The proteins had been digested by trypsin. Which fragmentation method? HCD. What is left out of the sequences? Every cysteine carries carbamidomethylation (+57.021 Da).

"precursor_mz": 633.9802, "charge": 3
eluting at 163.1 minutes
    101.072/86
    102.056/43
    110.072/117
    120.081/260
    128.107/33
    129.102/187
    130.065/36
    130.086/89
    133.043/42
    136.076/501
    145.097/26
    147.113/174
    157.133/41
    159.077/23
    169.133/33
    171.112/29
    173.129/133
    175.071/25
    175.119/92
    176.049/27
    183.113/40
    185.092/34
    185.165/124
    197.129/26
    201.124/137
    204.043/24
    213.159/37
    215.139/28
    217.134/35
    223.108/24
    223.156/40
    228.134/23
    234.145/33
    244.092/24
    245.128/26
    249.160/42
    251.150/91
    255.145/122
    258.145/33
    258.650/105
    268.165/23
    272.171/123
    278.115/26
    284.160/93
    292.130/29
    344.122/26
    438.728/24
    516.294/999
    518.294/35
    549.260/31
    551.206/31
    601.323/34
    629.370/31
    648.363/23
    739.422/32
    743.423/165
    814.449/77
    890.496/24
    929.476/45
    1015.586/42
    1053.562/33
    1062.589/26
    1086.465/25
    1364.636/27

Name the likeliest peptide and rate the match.
VTTAYGSYQDANIPFPR (99%)

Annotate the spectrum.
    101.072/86 [imm(Q)]
    102.056/43 [unknown]
    110.072/117 [unknown]
    120.081/260 [imm(F)]
    128.107/33 [unknown]
    129.102/187 [unknown]
    130.065/36 [unknown]
    130.086/89 [unknown]
    133.043/42 [unknown]
    136.076/501 [imm(Y)]
    145.097/26 [unknown]
    147.113/174 [unknown]
    157.133/41 [unknown]
    159.077/23 [unknown]
    169.133/33 [unknown]
    171.112/29 [unknown]
    173.129/133 [a2]
    175.071/25 [unknown]
    175.119/92 [y1]
    176.049/27 [unknown]
    183.113/40 [b2-H2O]
    185.092/34 [unknown]
    185.165/124 [unknown]
    197.129/26 [unknown]
    201.124/137 [b2]
    204.043/24 [unknown]
    213.159/37 [unknown]
    215.139/28 [unknown]
    217.134/35 [internal-PF-CO]
    223.108/24 [unknown]
    223.156/40 [unknown]
    228.134/23 [internal-NI]
    234.145/33 [unknown]
    244.092/24 [internal-QD]
    245.128/26 [internal-PF]
    249.160/42 [unknown]
    251.150/91 [unknown]
    255.145/122 [y2-NH3]
    258.145/33 [unknown]
    258.650/105 [y4 2+]
    268.165/23 [unknown]
    272.171/123 [y2]
    278.115/26 [unknown]
    284.160/93 [b3-H2O]
    292.130/29 [internal-YQ]
    344.122/26 [unknown]
    438.728/24 [unknown]
    516.294/999 [y4]
    518.294/35 [unknown]
    549.260/31 [unknown]
    551.206/31 [unknown]
    601.323/34 [unknown]
    629.370/31 [y5]
    648.363/23 [unknown]
    739.422/32 [unknown]
    743.423/165 [y6]
    814.449/77 [y7]
    890.496/24 [unknown]
    929.476/45 [y8]
    1015.586/42 [unknown]
    1053.562/33 [unknown]
    1062.589/26 [unknown]
    1086.465/25 [b10]
    1364.636/27 [y12]

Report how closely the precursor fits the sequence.
theoretical_mz=633.9794; error=+1.3 ppm.

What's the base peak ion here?
That's y4 at m/z 516.294, in other words the last 4 residues (PFPR), charge 1+.

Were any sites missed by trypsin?
No site was missed.